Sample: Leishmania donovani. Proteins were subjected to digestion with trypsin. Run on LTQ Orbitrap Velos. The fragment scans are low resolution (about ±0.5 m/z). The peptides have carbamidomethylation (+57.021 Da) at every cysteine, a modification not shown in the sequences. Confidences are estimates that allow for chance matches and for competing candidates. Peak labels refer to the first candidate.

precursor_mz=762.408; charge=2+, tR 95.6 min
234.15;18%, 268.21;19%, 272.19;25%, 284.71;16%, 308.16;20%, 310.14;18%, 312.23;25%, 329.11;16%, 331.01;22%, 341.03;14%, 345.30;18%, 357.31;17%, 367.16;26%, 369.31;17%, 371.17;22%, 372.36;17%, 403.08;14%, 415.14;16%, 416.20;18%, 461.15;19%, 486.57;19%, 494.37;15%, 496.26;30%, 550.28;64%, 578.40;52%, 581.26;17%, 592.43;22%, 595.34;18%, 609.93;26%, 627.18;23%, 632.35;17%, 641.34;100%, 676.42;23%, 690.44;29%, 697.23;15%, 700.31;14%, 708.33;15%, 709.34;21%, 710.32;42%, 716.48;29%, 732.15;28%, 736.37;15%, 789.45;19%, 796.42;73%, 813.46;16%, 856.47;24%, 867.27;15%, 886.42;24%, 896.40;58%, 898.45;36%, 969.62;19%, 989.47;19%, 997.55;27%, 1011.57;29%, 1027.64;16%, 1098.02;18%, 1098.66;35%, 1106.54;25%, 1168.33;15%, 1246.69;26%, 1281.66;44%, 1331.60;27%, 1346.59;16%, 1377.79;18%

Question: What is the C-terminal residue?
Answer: Lysine, symbol K.

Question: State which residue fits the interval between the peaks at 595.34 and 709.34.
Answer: A difference of 114.00 is observed; it matches asparagine (N), residue mass 114.04.

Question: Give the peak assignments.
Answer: y(2) +YK 310.14, y(4) +SV 496.26, y(5) +V 595.34, y(6) +N 709.34, y(7) +S 796.42, y(12) 1281.66, y(12)^2 641.34, b(6) 627.18, b(13) 1377.79, y(5)-NH3 578.40, b(7)-H2O 710.32, b(10)-NH3 1011.57, a(3) 312.23

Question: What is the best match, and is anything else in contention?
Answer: LEPSTVTSNVSVYK (very high, 99%)

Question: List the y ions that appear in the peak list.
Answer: y2, y4, y5, y6, y7 and y12.

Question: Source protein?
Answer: R-SNARE protein, putative (LdCL_320028400, A0A3Q8IH32), residues 662 to 675; the same sequence is also encoded elsewhere (other genes: 4).

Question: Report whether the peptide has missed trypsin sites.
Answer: No, none.

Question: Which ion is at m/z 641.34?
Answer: Ion y(12)^2 is the peak at m/z 641.34: the last 12 residues (PSTVTSNVSVYK), charge 2+.